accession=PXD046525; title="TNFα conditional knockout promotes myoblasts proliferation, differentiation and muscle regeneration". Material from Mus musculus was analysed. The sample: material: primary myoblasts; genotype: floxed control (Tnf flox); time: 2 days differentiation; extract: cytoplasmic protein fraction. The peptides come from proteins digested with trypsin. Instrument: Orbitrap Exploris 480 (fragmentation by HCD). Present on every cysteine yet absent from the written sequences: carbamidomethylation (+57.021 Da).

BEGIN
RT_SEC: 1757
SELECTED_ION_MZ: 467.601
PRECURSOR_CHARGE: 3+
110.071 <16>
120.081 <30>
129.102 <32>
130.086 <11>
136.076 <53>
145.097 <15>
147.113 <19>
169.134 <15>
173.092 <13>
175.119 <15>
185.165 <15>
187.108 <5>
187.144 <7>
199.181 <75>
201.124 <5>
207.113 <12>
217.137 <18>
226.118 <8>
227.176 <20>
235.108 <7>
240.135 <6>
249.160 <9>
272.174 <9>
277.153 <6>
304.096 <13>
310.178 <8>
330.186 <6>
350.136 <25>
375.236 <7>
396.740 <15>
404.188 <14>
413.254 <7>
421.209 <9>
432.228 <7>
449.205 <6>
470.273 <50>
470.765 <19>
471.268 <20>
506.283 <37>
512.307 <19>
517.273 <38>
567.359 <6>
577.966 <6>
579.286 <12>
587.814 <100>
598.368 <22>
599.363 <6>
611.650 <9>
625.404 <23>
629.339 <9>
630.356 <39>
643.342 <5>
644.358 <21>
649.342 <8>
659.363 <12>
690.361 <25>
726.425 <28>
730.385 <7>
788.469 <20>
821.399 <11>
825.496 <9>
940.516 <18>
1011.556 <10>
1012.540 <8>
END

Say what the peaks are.
587.814 → y(10)++
199.181 → a(2)
136.076 → imm. Y
470.273 → y(4)
506.283 → y(9)++
726.425 → y(6)
350.136 → int. YAD
598.368 → y(5)
644.358 → y(11)++
227.176 → b(2)
471.268 → y(8)++ M+1
470.765 → y(8)++
940.516 → y(8)
175.119 → y(1)
207.113 → int. YA-CO
1011.556 → y(9)
825.496 → y(7)
272.174 → y(2)
249.160 → int. LY-CO
413.254 → y(7)++
235.108 → int. YA
449.205 → int. YADV
277.153 → int. LY

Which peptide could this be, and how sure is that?
LLYADVQKPTPR
Confidence: 99%

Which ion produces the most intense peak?
It is y(10)++ at m/z 587.814: the last 10 residues (YADVQKPTPR), charge 2+.

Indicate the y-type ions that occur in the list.
y1, y2, y4, y5, y6, y7, y8, y9, y10 and y11.

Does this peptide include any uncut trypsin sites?
Count: 0.